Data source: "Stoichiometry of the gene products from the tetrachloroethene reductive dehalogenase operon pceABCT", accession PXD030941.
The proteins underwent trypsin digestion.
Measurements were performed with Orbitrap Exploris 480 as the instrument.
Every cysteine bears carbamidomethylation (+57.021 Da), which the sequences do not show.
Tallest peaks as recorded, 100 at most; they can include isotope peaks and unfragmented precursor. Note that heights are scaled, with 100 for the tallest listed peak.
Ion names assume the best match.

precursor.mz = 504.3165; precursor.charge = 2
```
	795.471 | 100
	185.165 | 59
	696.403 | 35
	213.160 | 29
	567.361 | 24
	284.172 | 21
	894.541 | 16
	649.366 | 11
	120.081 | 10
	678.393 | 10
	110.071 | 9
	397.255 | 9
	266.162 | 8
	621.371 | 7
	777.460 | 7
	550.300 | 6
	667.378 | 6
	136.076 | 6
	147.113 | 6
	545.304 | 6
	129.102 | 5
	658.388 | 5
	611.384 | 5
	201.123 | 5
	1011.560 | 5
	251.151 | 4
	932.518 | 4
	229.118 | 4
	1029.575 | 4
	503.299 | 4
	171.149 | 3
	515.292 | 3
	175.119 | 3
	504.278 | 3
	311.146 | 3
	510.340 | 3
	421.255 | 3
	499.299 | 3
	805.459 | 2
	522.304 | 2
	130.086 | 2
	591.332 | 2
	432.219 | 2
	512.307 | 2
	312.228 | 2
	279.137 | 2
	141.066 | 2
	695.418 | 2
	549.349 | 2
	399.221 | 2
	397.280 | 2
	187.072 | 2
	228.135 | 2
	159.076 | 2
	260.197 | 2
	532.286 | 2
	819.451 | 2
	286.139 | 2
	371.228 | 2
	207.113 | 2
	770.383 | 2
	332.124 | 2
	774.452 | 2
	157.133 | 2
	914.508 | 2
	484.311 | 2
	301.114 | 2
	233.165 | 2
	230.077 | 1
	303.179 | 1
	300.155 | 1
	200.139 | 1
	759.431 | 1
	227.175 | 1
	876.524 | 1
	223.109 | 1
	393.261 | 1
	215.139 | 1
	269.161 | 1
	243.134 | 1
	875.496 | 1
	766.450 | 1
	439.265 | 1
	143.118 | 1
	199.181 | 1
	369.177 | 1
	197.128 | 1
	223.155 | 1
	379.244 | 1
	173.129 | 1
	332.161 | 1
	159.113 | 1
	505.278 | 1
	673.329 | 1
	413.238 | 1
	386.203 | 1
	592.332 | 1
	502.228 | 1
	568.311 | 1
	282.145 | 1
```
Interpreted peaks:
110.071	immonium H
129.102	y1-H2O
130.086	y1-NH3
147.113	y1
185.165	a2
199.181	LL-CO internal
201.123	VE-CO internal
213.160	b2
223.155	LH-CO internal
227.175	LL internal
229.118	VE internal
251.151	LH internal
266.162	y2-H2O
282.145	EGL-H2O internal
284.172	y2
286.139	VEG internal
300.155	EGL internal
312.228	b3
379.244	y3-H2O
397.255	y3
399.221	VEGL internal
413.238	EGLL internal
421.255	GLLH internal
439.265	y8-NH3++
510.340	y4
567.361	y5
678.393	y6-H2O
696.403	y6
777.460	y7-H2O
795.471	y7
876.524	y8-H2O
894.541	y8
Rank 1: LVVEGLLHK
Assignment confidence: 99%
Next best: none found
Modified residues: none
Formula: C47H82N12O12
Theoretical neutral mass: 1006.6175 Da
Backbone bonds with an ion: 8 of 8
Neutral mass: 1006.618 Da
Another precursor seems to contribute: ADNLAPGTYTIHLK/3 at m/z 505.27, with b2 187.072, y2 260.197, b3 301.114, y5 611.384, y6 774.452, y7 875.496, y8 932.518, y9 1029.575